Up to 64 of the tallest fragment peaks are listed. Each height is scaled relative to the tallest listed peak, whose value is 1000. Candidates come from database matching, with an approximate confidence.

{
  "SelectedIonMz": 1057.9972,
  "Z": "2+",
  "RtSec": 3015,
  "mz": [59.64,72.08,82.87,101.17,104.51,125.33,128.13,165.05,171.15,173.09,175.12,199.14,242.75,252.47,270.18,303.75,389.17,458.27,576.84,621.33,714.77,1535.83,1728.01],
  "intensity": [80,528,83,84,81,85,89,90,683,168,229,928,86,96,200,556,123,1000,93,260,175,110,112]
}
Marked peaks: y1 +R = 175.12, y4 +PSV = 458.27, y5 +Y = 621.33, b2 +VV = 199.14, b3 +A = 270.18, a2 = 171.15, internal-AT = 173.09, internal-ATDT = 389.17, Imm-V = 72.08
Proposed peptides:
  VVATDTTTDFEGQEYPSVR (90%)
Mods: none; Monoisotopic mass: 2113.9804 Da; Mass error: -0.3 ppm; Share of listed intensity explained: 69%; Cleavages seen: 5 of 18; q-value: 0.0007; Protein match: Large ribosomal subunit protein bL31B (rpmE2, A0A3F3HBW7); Location: 28-46; Taxon: Fructobacillus tropaeoli; Specificity: one end was not made by the enzyme

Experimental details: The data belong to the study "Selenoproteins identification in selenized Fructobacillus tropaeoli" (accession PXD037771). The specimen is from Fructobacillus tropaeoli. The sample: strain: CRL 2034; material: cell-free extract; medium: MRSf; time: 24 h growth; extract: size-exclusion chromatography selenium peak fraction, trypsin digest. Protein cleavage by trypsin. Instrument: Q Exactive HF, HCD.